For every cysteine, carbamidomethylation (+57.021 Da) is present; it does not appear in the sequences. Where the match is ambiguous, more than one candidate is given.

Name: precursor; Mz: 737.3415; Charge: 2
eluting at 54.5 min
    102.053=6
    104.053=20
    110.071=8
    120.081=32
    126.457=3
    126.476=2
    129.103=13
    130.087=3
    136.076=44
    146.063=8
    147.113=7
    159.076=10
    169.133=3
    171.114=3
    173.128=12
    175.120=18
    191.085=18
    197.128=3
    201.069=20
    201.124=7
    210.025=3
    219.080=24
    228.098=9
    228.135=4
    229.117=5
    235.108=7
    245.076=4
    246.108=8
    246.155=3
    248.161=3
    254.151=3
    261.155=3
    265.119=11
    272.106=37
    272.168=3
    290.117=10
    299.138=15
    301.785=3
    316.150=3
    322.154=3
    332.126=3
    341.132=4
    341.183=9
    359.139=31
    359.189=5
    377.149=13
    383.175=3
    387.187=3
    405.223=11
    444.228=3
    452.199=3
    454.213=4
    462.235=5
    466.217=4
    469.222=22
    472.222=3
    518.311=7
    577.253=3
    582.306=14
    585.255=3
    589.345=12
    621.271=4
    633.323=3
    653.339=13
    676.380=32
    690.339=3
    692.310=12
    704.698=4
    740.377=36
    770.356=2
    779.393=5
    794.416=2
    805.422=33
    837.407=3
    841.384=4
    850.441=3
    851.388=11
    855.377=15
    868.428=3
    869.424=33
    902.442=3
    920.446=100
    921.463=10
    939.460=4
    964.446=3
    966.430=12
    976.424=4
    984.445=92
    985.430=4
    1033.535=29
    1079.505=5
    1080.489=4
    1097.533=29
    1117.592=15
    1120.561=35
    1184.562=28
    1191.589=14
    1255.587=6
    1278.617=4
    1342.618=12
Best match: MSASIDESAIFM[Oxidation]R
Chance of being right: 0.99
Modifications: oxidation on M12; Chemical formula: C61H100N16O22S2; Mass error: +3.0 ppm; Matched intensity: 72%; Backbone bonds with an ion: 12 of 12; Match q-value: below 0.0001; Measured neutral mass: 1472.668 Da
Peak annotations:
| m/z | ion |
|---|---|
| 175.120 | y1 |
| 322.154 | y2 |
| 469.222 | y3 |
| 582.306 | y4 |
| 653.339 | y5 |
| 740.377 | y6 |
| 869.424 | y7 |
| 984.445 | y8 |
| 1097.533 | y9 |
| 1184.562 | y10 |
| 1255.587 | y11 |
| 1342.618 | y12 |
| 219.080 | b2 |
| 290.117 | b3 |
| 377.149 | b4 |
| 405.223 | y3-CH4SO |
| 452.199 | y3-NH3 |
| 518.311 | y4-CH4SO |
| 589.345 | y5-CH4SO |
| 676.380 | y6-CH4SO |
| 805.422 | y7-CH4SO |
| 920.446 | y8-CH4SO |
| 966.430 | y8-H2O |
| 1033.535 | y9-CH4SO |
| 1079.505 | y9-H2O |
| 1080.489 | y9-NH3 |
| 1120.561 | y10-CH4SO |
| 201.069 | b2-H2O |
| 272.106 | b3-H2O |
| 359.139 | b4-H2O |
| 472.222 | b5-H2O |
| 191.085 | a2 |
| 159.076 | int(SA) |
| 173.128 | int(SI-CO) |
| 201.124 | int(SI) |
| 228.098 | int(SAS-H2O) |
| 229.117 | int(ID) |
| 245.076 | int(DE) |
| 246.108 | int(SAS) |
| 316.150 | int(SID) |
| 359.189 | int(SASI) |
| 387.187 | int(ASID) |
| 104.053 | immonium M |
| 120.081 | immonium F |

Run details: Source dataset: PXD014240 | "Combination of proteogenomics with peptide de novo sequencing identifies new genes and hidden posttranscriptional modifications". The sample was obtained from Sordaria macrospora. Sample details: strain: R19027 (wild type); genotype: wild type; genome: PRJNA391581; material: mycelium; time: 7 days; medium: BMM liquid medium; method: trypsin digestion, pH 8. The digesting enzyme was trypsin.